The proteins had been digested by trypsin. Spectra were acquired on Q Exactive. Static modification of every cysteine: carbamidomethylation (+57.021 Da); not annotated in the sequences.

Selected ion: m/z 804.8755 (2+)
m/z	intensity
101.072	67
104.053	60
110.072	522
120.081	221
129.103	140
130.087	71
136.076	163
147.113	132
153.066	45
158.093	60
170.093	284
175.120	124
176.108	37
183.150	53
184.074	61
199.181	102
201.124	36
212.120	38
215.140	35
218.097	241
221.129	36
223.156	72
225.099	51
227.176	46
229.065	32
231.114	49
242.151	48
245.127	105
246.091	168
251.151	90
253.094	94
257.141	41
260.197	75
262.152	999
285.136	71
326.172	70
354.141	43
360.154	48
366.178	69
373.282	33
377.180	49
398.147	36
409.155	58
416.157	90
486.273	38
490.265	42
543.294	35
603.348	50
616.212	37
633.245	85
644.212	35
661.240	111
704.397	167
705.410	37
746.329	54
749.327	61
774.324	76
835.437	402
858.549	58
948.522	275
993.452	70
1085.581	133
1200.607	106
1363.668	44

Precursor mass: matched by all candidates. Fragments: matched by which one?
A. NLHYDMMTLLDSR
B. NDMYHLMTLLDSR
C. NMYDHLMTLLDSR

Answer: C

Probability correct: 0.99
Fragment assignments:
m/z 104.05: M immonium
m/z 110.07: H immonium
m/z 136.08: Y immonium
m/z 158.09: y1-NH3
m/z 175.12: y1
m/z 199.18: int. LL-CO
m/z 215.14: int. TL
m/z 218.10: a2
m/z 223.16: int. HL-CO
m/z 225.10: int. DH-CO
m/z 227.18: int. LL
m/z 229.07: b2-NH3
m/z 245.13: y2-NH3
m/z 246.09: b2
m/z 251.15: int. HL
m/z 253.09: int. DH
m/z 262.15: y2
m/z 360.15: y3-NH3
m/z 366.18: int. DHL
m/z 377.18: y3
m/z 409.16: b3
m/z 416.16: int. YDH
m/z 490.27: y4
m/z 543.29: y9^2+
m/z 603.35: y5
m/z 633.25: a5
m/z 644.21: b5-NH3
m/z 661.24: b5
m/z 704.40: y6
m/z 746.33: a6
m/z 774.32: b6
m/z 835.44: y7
m/z 948.52: y8
m/z 1085.58: y9
m/z 1200.61: y10
m/z 1363.67: y11